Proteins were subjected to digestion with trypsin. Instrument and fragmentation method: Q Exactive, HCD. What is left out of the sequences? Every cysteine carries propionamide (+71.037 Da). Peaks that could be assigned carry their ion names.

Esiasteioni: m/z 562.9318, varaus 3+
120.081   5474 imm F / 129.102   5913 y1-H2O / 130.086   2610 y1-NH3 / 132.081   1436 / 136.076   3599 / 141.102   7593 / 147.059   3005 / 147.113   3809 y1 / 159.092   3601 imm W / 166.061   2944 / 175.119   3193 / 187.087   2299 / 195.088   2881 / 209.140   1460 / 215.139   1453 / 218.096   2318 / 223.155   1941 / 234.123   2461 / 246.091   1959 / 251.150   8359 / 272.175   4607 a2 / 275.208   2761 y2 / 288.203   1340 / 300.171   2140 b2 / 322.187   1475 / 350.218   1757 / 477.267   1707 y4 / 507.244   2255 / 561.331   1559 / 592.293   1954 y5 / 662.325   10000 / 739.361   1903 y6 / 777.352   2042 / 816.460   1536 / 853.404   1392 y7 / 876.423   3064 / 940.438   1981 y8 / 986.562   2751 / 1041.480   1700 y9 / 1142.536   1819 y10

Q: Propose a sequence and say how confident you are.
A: LWCATTSNFDSDKK
ID confidence: 0.99
Also possible: -

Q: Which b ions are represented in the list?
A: b2.

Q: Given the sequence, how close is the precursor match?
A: The mass error is +1.0 ppm, as the calculated m/z is 562.9313.

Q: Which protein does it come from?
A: Matrix metalloproteinase-9 (MMP9, P14780), residues 371 to 384.

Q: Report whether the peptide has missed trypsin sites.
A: Yes, 1: after K13.